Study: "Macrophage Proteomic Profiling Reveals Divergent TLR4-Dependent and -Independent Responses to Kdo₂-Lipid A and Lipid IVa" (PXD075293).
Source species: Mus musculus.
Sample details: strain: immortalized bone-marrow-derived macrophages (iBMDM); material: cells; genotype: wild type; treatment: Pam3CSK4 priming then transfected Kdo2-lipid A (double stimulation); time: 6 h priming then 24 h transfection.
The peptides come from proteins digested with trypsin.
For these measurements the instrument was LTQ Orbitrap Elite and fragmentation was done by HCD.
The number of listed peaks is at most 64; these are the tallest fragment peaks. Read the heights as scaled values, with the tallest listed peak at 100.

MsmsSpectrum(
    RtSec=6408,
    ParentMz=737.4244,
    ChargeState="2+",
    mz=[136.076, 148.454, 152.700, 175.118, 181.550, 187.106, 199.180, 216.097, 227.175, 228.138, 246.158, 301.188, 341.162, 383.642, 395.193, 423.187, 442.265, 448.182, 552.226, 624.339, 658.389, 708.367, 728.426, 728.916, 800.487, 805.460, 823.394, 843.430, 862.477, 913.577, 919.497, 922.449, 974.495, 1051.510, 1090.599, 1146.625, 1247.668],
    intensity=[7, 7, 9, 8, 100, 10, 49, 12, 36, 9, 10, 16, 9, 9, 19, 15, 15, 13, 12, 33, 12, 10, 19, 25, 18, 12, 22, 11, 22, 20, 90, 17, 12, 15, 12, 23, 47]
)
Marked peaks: y9 at 919.497 | a2 at 199.180 | y13 at 1247.668 | b2 at 227.175 | y13++ at 624.339 | parent-NH3++ at 728.916 | y12 at 1146.625 | y8 at 862.477 | parent-H2O++ at 728.426 | b5 at 442.265 | y7 at 805.460 | y6 at 658.389 | int(TGG) at 216.097 | y2 at 246.158 | y1 at 175.118
Rank 1: IITGGLGGFGLELAR
Assignment confidence: 99%
Close rivals: none
Mods: none
Chemical formula: C67H112N18O19
Calculated monoisotopic mass: 1472.8351 Da
Intensity explained: 53%
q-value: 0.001
Protein match: Fatty acid synthase (Fasn, P19096)
Protein positions: 1881-1895